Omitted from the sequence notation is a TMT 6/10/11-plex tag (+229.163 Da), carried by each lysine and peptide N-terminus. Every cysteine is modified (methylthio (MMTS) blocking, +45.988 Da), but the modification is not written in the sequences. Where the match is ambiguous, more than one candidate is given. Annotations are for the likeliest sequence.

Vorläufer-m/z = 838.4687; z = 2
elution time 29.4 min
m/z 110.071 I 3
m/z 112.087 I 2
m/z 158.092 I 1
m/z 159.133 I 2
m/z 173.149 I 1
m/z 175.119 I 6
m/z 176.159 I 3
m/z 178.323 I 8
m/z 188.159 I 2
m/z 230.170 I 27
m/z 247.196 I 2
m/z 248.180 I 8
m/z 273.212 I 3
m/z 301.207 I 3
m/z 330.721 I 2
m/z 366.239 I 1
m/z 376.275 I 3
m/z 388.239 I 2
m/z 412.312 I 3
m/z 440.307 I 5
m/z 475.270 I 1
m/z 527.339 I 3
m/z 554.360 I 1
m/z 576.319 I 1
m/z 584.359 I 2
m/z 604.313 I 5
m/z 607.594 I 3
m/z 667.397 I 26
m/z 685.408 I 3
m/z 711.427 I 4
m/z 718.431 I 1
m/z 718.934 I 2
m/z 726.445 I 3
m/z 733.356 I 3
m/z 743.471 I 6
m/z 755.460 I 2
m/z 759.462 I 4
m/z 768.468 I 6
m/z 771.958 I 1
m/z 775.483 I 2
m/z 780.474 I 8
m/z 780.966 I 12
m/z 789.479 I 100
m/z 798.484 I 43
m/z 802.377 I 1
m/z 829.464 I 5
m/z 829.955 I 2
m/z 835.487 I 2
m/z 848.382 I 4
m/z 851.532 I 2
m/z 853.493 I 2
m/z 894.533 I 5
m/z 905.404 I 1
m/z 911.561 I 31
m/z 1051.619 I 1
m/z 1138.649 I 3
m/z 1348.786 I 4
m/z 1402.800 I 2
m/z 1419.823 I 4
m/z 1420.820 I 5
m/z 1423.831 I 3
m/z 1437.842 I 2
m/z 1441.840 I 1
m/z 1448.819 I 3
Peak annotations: {"p-H3PO4^2": 789.479, "y6": 911.561, "cleaved tag": 230.170, "b5-H3PO4": 667.397, "y4": 743.471, "y1": 175.119, "b2": 440.307, "y6-NH3": 894.533, "p-H2O^2": 829.464, "b3": 527.339, "y9-H3PO4": 1138.649, "y4-NH3": 726.445, "a2": 412.312, "p-NH3^2": 829.955, "b4": 584.359, "immonium R-NH3": 112.087, "b7-H3PO4": 835.487, "y8-H3PO4": 1051.619, "y1-NH3": 158.092}
Interpretation: PLSGT[+79.9663]PAPNKR (99%)
Mass error: +0.3 ppm | Share of listed intensity explained: 57% | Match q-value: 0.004 | From protein: Myozenin-1 (Myoz1, Q9JK37) | Species: Mus musculus

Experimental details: The sample was prepared from Mus musculus. Experimental condition: strain: C57BL/6J; material: quadriceps muscle; extract: TiO2 phosphopeptide enrichment (acetyl-lysine flow-through); sex: female; mixed groups: young, aged, aged + Corylin, pooled reference. The proteins had been digested by trypsin. These spectra were measured on Orbitrap Fusion Lumos.